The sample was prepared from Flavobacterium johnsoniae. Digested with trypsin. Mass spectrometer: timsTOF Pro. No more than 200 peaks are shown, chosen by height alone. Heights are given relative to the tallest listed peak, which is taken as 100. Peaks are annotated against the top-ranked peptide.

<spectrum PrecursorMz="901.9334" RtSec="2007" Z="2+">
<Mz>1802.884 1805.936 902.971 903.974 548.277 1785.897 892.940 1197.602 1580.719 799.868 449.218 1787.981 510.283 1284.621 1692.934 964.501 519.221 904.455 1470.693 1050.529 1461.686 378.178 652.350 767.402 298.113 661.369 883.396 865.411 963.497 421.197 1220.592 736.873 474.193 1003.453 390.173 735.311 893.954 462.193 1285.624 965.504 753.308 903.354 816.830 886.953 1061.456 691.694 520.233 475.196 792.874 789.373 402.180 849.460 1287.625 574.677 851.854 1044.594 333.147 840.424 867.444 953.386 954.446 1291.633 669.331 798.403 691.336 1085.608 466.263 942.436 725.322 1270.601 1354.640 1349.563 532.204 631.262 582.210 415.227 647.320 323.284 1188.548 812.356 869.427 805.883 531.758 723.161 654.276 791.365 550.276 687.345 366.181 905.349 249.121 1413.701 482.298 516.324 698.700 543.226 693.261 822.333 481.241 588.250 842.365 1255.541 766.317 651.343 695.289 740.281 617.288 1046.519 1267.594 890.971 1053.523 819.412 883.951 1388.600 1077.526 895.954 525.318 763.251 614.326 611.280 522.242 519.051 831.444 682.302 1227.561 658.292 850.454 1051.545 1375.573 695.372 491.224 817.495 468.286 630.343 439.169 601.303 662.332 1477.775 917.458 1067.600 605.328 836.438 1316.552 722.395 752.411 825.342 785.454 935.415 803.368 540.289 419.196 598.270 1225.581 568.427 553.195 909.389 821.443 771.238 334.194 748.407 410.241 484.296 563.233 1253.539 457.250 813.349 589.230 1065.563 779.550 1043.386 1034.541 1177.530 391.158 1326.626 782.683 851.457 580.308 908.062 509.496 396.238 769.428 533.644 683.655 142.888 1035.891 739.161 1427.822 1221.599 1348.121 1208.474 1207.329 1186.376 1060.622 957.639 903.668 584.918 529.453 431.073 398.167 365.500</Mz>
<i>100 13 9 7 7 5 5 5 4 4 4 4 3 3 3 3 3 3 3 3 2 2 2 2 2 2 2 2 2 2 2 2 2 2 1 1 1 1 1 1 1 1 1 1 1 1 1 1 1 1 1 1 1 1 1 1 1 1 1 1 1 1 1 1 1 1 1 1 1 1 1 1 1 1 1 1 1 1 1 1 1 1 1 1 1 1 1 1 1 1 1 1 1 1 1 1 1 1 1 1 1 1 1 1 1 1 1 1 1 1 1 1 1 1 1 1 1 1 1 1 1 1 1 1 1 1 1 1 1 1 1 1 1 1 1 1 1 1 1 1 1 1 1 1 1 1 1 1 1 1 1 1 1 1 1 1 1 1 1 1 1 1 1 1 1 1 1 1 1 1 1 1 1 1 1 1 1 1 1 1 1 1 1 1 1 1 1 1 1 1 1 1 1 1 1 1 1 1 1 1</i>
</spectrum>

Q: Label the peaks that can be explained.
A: y5 548.277, y11 1197.602, y15-H2O 1580.719, y15^2 799.868, y4 449.218, y12 1284.621, b5 519.221, y14 1470.693, y10 1050.529, y3 378.178, y6 661.369, y9 963.497, b4 390.173, b7-H2O 735.311, y12+i 1285.624, b7 753.308, VAC(+57.02)A internal 402.180, y8 849.460, a7 725.322, b13 1354.640, y15-NH3^2 791.365, b8-H2O 822.333, b6-H2O 588.250, b12 1255.541, y12-NH3 1267.594, y8-H2O 831.444, a12 1227.561, a5 491.224, y7 748.407, b6-NH3 589.230, a13 1326.626

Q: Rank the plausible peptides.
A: GFQGESFSNTSIVAC(+57.02)AK
Confidence: highly likely, 90%

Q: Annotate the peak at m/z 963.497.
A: The peak at m/z 963.497 belongs to y9, i.e. the last 9 residues (NTSIVACAK), charge 1+.